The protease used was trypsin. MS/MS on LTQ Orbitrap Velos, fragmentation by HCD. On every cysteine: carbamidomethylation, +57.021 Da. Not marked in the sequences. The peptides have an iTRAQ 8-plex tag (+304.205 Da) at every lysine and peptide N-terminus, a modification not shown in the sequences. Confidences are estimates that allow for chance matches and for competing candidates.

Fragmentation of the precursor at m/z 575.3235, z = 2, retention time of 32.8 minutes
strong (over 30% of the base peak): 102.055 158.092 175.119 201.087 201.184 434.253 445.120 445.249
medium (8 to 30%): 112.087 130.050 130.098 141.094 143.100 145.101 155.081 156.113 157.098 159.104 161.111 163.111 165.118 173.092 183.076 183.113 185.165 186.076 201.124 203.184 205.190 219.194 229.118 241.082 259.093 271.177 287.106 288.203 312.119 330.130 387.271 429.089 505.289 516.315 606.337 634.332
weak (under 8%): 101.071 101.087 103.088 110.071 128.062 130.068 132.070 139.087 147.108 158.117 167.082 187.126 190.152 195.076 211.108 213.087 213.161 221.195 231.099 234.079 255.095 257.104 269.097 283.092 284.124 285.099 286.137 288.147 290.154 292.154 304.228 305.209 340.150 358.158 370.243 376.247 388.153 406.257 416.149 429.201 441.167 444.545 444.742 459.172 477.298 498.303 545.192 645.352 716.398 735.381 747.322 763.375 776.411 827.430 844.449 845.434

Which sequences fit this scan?
EAEEVLR, probability 99%

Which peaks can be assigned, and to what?
y1 175.119
b1 434.253
y1-NH3 158.092
Imm-E 102.055
int(AEE) 330.130
b2 505.289
y2-NH3 271.177
b3 634.332
int(AEE-H2O) 312.119
y2 288.203
Imm-R-NH3 112.087
y3 387.271
y4 516.315
a3 606.337
b4 763.375
y6 716.398
int(EEV-H2O) 340.150
b5-H2O 844.449
a4 735.381
y5 645.352
a1 406.257
a2 477.298
int(EEV) 358.158
cleaved tag 305.209
y3-NH3 370.243
y4-H2O 498.303
int(AEEV) 429.201

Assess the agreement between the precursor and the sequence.
The calculated m/z comes out at 575.3245, for an error of -1.7 ppm.

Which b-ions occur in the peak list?
b1, b2, b3 and b4.